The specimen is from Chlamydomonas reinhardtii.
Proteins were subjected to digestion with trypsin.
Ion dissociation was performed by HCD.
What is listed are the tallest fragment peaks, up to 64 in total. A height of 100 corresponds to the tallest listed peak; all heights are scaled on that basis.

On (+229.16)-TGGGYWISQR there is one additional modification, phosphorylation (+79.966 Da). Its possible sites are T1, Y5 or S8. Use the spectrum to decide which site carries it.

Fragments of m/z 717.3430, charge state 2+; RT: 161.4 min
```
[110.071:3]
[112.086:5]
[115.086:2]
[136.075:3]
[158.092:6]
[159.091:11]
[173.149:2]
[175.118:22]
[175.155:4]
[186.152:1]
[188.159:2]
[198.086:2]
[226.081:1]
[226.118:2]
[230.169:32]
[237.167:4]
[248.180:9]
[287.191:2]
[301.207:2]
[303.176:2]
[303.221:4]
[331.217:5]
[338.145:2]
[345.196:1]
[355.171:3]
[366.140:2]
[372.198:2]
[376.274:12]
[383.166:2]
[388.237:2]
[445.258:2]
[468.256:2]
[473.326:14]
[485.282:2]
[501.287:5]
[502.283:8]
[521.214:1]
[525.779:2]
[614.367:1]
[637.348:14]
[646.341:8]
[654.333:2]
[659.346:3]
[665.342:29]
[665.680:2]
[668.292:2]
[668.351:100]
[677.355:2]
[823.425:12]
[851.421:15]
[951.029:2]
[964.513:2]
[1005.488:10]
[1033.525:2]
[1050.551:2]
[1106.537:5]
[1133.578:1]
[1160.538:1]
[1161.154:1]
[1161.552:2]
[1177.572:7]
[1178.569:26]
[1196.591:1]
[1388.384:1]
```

When tested against b5 at 665.342, b6 at 851.421 and b7 at 964.513, the placement at S8 holds and the placement at Y5 does not. On the basis of b4 at 502.283, b5 at 665.342 and b6 at 851.421, the site that fits is S8, not T1. The site is S8, that is, (+229.16)-TGGGYWIS(+79.97)QR.

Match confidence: 99%
Fragment matches: y1 +R 175.118, y2 +Q 303.176, b1 +(+229.16)-T 331.217, b2 +G 388.237, b3 +G 445.258, b4 +G 502.283, b5 +Y 665.342, b6 +W 851.421, b7 +I 964.513, y1-17 158.092, y3-98 372.198, y4-98 485.282, y9-98 1005.488, b8-98 1033.525, a1 303.221, a5 637.348, a6 823.425, precursor-98(2+) 668.351, R-17 immonium 112.086, Y immonium 136.075, W immonium 159.091, cleaved tag 230.169